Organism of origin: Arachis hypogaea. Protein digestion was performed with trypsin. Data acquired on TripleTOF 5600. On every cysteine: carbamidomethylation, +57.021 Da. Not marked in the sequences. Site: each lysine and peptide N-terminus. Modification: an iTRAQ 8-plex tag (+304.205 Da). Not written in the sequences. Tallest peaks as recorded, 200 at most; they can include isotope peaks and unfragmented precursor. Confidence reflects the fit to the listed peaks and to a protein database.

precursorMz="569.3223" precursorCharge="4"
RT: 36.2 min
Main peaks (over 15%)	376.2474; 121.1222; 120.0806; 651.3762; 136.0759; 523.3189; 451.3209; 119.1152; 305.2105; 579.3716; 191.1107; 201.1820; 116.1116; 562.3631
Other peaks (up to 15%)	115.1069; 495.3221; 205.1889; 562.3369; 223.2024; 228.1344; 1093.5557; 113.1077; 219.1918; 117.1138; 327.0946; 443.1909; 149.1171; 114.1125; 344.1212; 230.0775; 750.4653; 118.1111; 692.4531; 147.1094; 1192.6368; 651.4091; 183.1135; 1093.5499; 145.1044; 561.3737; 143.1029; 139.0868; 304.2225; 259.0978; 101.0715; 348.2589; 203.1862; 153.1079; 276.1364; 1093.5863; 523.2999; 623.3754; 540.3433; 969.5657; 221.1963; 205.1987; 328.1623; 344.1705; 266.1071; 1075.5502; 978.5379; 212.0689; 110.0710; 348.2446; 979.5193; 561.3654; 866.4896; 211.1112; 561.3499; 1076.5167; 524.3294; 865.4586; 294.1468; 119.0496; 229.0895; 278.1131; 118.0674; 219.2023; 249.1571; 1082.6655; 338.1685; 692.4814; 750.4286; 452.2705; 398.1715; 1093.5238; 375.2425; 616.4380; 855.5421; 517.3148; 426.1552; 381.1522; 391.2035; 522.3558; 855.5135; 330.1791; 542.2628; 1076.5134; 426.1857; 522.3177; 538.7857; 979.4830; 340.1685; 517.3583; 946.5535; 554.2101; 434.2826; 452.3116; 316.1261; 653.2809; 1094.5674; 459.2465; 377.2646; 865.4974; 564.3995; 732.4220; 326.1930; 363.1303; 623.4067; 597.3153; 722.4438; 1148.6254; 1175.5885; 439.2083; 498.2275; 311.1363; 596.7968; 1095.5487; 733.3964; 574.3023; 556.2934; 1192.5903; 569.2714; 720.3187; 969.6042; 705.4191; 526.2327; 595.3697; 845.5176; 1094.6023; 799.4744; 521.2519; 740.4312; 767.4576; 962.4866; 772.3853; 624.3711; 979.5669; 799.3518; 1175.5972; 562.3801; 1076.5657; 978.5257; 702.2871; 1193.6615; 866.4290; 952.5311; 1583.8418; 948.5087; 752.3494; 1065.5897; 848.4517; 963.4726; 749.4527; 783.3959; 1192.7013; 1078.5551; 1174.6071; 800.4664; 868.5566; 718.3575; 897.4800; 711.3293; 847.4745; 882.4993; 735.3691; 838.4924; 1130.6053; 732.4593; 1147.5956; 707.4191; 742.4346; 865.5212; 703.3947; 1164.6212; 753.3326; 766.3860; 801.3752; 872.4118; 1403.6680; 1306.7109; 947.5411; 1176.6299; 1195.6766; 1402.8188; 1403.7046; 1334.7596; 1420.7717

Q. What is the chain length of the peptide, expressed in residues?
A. Residues: 14.

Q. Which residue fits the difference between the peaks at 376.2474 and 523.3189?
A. Gap of 147.0715 observed, consistent with residue mass 147.0684 for phenylalanine (F).

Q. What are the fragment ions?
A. b(1) = 376.2474, reporter = 121.1222, b(3) = 651.3762, immonium Y = 136.0759, b(2) = 523.3189, y(1) = 451.3209, reporter = 119.1152, intact tag = 305.2105, y(2) = 579.3716, reporter = 116.1116, reporter = 115.1069, a(2) = 495.3221, internal QV = 228.1344, b(7) = 1093.5557, reporter = 113.1077, reporter = 117.1138, internal VDNN = 443.1909, reporter = 114.1125, internal DNN = 344.1212, internal DN = 230.0775, reporter = 118.1111, y(3) = 692.4531, b(8) = 1192.6368, immonium Q = 101.0715, a(1) = 348.2589, internal FQ = 276.1364, a(3) = 623.3754, y(5) = 969.5657, internal NNV = 328.1623, b(7)-H2O = 1075.5502, b(6) = 979.5193, y(2)-H2O = 561.3654, b(7)-NH3 = 1076.5167, b(5) = 865.4586, internal NY = 278.1131, y(6) = 1082.6655, y(4) = 855.5135, y(1)-NH3 = 434.2826, b(7)+i = 1094.5674, b(4)-H2O = 732.4220, y(9)^2 = 705.4191, b(6)-NH3 = 962.4866, b(8)-NH3 = 1175.5972, y(5)-NH3 = 952.5311, b(5)-NH3 = 848.4517, b(8)-H2O = 1174.6071, b(5)-H2O = 847.4745, y(4)-NH3 = 838.4924

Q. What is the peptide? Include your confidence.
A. AFQVDNNVINYLQK (99%)

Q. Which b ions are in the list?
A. b1, b2, b3, b5, b6, b7 and b8.

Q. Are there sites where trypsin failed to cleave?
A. No missed sites.

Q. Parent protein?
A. Germin-like protein (Ahy_A06g027602, A0A445CP63), residues 226 to 239 (not unique: other genes encoding it, 2).

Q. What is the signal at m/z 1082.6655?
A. The signal at m/z 1082.6655 corresponds to y(6), namely the last 6 residues (INYLQK), charge 1+.